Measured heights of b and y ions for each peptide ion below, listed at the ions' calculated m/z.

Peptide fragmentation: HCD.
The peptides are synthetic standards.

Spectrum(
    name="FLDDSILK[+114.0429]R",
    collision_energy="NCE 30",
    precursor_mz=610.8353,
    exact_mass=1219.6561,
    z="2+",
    mass_to_charge=[175.119,261.160,376.187,417.257,480.759,491.214,530.341,537.301,578.246,643.425,691.330,730.457,845.484,960.511,1046.552,1073.595],
    int=[11.0,20.0,8.0,10.0,3.0,4.0,24.0,6.0,3.0,13.0,1.0,23.0,24.0,100.0,1.0,8.0],
    label=["y1","b2","b3","y2","y7++","b4","y3","y8++","b5","y4","b6","y5","y6","y7","b8","y8"]
)

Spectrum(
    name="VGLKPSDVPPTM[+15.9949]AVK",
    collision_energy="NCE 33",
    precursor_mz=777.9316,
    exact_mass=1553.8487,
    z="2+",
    mass_to_charge=[147.113,157.097,246.181,270.181,317.218,398.276,447.258,464.254,487.255,495.329,546.308,579.297,619.826,643.345,662.354,697.388,759.407,796.456,858.475,973.502,1060.534,1157.587,1309.682],
    int=[14.0,4.0,8.0,14.0,5.0,12.0,4.0,4.0,3.0,7.0,3.0,5.0,3.0,18.0,6.0,13.0,100.0,30.0,17.0,4.0,5.0,100.0,3.0],
    label=["y1","b2","y2","b3","y3","b4","b9++","y4","y9++","b5","b11++","y11++","b12++","y12++","y6","b7","y7","b8","y8","y9","y10","y11","b13"]
)

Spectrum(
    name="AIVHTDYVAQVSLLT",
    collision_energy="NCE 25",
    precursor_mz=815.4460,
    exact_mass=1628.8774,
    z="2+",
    mass_to_charge=[185.128,233.150,346.234,421.256,433.266,450.235,485.753,522.303,532.334,549.783,599.317,637.330,642.833,660.393,699.375,731.430,755.917,800.394,899.462,970.499,1098.558,1197.626,1284.658,1397.742],
    int=[2.4,45.2,4.8,4.8,11.9,7.1,23.8,2.4,4.8,100.0,90.5,4.8,76.2,2.4,19.0,2.4,16.7,11.9,42.8,31.0,40.5,31.0,16.7,11.9],
    label=["b2","y2","y3","b4","y4","b8++","b9++","b5","y5","b10++","b11++","b6","b12++","y6","b13++","y7","b14++","b7","b8","b9","b10","b11","b12","b13"]
)

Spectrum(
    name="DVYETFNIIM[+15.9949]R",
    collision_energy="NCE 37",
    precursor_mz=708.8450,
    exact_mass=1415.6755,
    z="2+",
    mass_to_charge=[175.119,215.103,322.154,378.166,435.238,507.209,548.323,608.256,662.365,809.434,910.482,1039.524,1202.587],
    int=[56.1,100.0,34.2,34.2,68.3,9.8,36.6,4.9,65.9,51.2,70.8,31.7,12.2],
    label=["y1","b2","y2","b3","y3","b4","y4","b5","y5","y6","y7","y8","y9"]
)

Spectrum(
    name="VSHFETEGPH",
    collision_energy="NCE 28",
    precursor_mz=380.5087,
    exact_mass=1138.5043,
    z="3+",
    mass_to_charge=[156.077,187.108,236.121,253.130,270.624,300.642,310.151,324.167,439.194,477.209,520.725,540.241,600.278,669.284,701.325,816.352],
    int=[100.0,1.0,1.0,21.0,1.0,2.0,24.0,8.0,8.0,12.0,26.0,11.0,4.0,6.0,1.0,17.0],
    label=["y1","b2","b4++","y2","y5++","b5++","y3","b3","y4","y8++","y9++","y5","b5","y6","b6","y7"]
)